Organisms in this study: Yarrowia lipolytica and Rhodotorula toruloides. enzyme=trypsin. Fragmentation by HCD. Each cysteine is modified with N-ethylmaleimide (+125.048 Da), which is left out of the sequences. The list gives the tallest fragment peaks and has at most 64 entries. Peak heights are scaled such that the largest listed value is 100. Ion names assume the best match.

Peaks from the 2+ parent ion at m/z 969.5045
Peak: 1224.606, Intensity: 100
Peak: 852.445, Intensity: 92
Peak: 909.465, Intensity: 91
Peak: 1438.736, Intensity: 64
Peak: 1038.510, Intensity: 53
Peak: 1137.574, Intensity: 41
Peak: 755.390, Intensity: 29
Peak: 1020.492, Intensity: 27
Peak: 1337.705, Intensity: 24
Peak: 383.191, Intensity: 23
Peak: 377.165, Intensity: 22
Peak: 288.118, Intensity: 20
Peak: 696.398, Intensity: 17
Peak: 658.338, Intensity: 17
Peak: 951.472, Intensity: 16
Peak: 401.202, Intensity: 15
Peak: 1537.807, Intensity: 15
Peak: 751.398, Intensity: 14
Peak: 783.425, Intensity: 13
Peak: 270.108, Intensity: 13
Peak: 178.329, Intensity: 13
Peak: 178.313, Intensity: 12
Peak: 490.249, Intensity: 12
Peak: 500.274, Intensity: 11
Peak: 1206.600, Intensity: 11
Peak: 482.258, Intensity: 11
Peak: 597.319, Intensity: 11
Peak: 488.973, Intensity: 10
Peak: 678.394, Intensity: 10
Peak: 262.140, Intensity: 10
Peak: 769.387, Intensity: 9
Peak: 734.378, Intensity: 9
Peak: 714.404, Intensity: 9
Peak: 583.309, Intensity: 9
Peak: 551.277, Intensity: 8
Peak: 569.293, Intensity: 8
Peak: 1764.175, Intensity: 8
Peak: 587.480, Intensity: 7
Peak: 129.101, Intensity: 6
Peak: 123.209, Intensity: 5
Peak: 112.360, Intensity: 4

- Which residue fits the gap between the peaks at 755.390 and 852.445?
  The gap amounts to 97.055; the matching residue is proline (P) at residue mass 97.053.

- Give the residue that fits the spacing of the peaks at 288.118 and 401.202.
  With a residue mass of 113.084, leucine or isoleucine (L/I) matches the gap of 113.084.

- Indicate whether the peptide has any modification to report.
  No reportable modification.

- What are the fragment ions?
  y12 1224.61
y8 852.45
y9 909.47
y14 1438.74
y10 1038.51
y11 1137.57
y7 755.39
y10-H2O 1020.49
b4-H2O 383.19
y3 377.17
b3 288.12
y6 658.34
b4 401.20
y15 1537.81
b8-H2O 783.43
b3-H2O 270.11
y4 490.25
b5 500.27
y12-H2O 1206.60
b5-H2O 482.26
y2 262.14
b7 714.40
b6-H2O 583.31
y11^2+ 569.29
y1-H2O 129.10

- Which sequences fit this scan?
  {"GETIVTLSVEGPPPAIDDK": 0.99}